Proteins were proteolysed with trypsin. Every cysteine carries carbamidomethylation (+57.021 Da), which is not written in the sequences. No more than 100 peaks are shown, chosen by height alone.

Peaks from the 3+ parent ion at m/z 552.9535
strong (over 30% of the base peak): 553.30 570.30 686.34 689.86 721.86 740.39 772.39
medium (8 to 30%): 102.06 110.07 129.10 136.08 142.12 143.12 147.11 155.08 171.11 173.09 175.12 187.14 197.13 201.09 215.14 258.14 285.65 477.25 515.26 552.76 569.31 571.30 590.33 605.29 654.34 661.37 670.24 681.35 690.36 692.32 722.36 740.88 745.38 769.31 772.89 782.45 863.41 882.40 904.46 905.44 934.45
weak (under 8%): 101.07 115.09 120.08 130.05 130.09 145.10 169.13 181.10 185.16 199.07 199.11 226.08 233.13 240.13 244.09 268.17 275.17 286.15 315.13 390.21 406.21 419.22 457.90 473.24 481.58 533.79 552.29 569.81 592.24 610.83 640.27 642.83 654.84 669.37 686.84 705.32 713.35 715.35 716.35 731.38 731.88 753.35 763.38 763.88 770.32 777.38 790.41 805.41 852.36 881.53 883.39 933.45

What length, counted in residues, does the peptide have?
14 residues in total.

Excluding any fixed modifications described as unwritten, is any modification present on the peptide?
Yes. Present: oxidation on M5.

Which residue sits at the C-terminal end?
Arginine, R.

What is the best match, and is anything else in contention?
{"ITASM[+15.9949]AHNREELLR": "99%"}

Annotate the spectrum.
175.12 y1, 533.79 y8++, 569.31 y9++, 642.83 y10++, 686.34 y11++, 457.90 y11+++, 721.86 y12++, 481.58 y12+++, 772.39 y13++, 515.26 y13+++, 215.14 b2, 610.83 y10-CH4SO++, 654.34 y11-CH4SO++, 689.86 y12-CH4SO++, 713.35 y12-NH3++, 740.39 y13-CH4SO++, 763.38 y13-H2O++, 197.13 b2-H2O, 268.17 b3-H2O, 187.14 a2, 102.06 imm(E), 110.07 imm(H), 569.81 y9++ 13C, 654.84 y11-CH4SO++ 13C, 686.84 y11++ 13C, 690.36 y12-CH4SO++ 13C, 722.36 y12++ 13C, 740.88 y13-CH4SO++ 13C, 772.89 y13++ 13C